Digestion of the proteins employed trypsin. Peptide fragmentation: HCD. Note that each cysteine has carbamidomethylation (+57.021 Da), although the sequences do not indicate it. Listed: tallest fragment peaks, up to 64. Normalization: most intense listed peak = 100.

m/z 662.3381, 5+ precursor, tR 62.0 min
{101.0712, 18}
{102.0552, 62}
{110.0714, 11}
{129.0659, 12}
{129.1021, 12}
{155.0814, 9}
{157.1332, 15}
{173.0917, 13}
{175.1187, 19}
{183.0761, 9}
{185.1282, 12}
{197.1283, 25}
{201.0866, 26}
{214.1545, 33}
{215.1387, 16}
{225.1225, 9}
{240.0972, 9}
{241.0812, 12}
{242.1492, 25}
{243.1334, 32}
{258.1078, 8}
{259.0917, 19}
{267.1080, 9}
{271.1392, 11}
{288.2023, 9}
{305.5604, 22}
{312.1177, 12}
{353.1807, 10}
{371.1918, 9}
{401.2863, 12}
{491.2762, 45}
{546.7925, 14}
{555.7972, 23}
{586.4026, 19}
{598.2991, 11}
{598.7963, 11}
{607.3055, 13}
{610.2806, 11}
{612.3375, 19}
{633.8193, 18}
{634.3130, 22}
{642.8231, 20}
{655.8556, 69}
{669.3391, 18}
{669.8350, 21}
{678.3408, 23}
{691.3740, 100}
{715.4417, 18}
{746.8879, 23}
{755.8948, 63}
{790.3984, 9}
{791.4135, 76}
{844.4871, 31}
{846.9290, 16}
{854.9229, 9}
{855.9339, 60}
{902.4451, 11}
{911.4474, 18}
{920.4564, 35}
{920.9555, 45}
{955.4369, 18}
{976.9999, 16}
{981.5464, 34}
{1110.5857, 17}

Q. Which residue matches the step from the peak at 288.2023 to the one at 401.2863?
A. Spacing 113.0840 -> leucine or isoleucine (L/I), residue mass 113.0841.

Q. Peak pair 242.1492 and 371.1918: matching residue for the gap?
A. The spacing comes out at 129.0426. That corresponds to glutamate (E), residue mass 129.0426.

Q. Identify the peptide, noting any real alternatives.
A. {"QIEQEKSELQAALEEAEASLEHEEGKILR": "very high"}

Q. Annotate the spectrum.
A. {"y12++": 691.37, "y14++": 791.41, "y11++": 655.86, "y13++": 755.89, "Imm-E": 102.06, "y15++": 855.93, "y8++": 491.28, "y16++ iso1": 920.96, "y16++": 920.46, "y8": 981.55, "a2": 214.15, "internal IE": 243.13, "y7": 844.49, "internal EA": 201.09, "b2": 242.15, "y13-H2O++": 746.89, "b12++": 678.34, "y9++": 555.80, "b11-NH3++": 634.31, "b12-NH3++": 669.84, "b11++": 642.82, "y1": 175.12, "y5": 586.40, "internal EE": 259.09, "y10++": 612.34, "a1": 101.07, "b12-H2O++": 669.34, "b8-NH3": 955.44, "b11-H2O++": 633.82, "y6": 715.44, "y16-H2O++": 911.45, "y9": 1110.59, "y15-H2O++": 846.93, "internal IE-CO": 215.14, "y17++": 977.00, "internal AL-CO": 157.13, "y9-H2O++": 546.79, "b10++": 607.31, "internal EA-CO": 173.09, "internal EE-H2O": 241.08, "y3": 401.29, "internal AL": 185.13, "b10-NH3++": 598.80, "b5-H2O": 610.28, "internal QAA": 271.14, "b10-H2O++": 598.30, "Imm-H": 110.07, "b3-H2O": 353.18, "b2-NH3": 225.12, "internal EA-H2O": 183.08, "b15-H2O++": 854.92, "b3": 371.19, "y2": 288.20, "internal EH": 267.11, "b14-H2O++": 790.40, "internal EQ-H2O": 240.10, "internal EQ": 258.11}

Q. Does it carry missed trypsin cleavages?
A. The chain stayed uncut after K6 and K26, which makes 2.